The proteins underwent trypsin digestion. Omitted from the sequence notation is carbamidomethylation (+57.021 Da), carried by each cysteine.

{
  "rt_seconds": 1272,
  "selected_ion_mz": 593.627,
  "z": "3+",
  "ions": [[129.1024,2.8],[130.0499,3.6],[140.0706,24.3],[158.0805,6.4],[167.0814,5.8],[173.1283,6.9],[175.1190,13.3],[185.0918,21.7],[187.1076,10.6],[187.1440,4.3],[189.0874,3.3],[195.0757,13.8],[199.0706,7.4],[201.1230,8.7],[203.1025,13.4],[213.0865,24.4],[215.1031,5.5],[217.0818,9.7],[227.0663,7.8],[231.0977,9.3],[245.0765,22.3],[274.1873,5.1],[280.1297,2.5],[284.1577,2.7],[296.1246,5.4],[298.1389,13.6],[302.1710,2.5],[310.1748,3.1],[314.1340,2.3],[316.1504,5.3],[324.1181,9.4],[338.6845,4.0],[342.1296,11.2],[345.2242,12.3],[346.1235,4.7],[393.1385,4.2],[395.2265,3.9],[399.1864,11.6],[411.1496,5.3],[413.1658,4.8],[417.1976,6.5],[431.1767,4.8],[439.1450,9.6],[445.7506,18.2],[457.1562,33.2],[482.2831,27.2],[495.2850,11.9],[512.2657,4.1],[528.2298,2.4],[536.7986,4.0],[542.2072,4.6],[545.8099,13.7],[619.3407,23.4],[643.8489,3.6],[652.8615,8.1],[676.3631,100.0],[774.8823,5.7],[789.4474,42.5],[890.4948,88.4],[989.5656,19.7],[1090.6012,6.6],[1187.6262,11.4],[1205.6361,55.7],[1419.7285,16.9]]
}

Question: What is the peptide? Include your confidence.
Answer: ETEDVDTVTIGHHAVR (prob. 0.99)

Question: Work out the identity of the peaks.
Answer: 173.1283 int. TV-CO | 175.1190 y1 | 187.1076 int. DV-CO | 189.0874 int. DT-CO | 199.0706 int. DT-H2O | 201.1230 int. TV | 203.1025 a2 | 213.0865 b2-H2O | 215.1031 int. DV | 217.0818 int. DT | 227.0663 int. ED-H2O | 231.0977 b2 | 245.0765 int. ED | 274.1873 y2 | 284.1577 int. TVT-H2O | 298.1389 int. VDT-H2O | 302.1710 int. TVT | 310.1748 y5++ | 316.1504 int. VDT | 338.6845 y6++ | 342.1296 b3-H2O | 345.2242 y3 | 346.1235 int. TED | 395.2265 y7++ | 417.1976 int. DTVT | 431.1767 int. DVDT | 445.7506 y8++ | 457.1562 b4-H2O | 482.2831 y4 | 495.2850 y9++ | 536.7986 y10-H2O++ | 545.8099 y10++ | 619.3407 y5 | 643.8489 y12-H2O++ | 652.8615 y12++ | 676.3631 y6 | 789.4474 y7 | 890.4948 y8 | 989.5656 y9 | 1090.6012 y10 | 1187.6262 y11-H2O | 1205.6361 y11 | 1419.7285 y13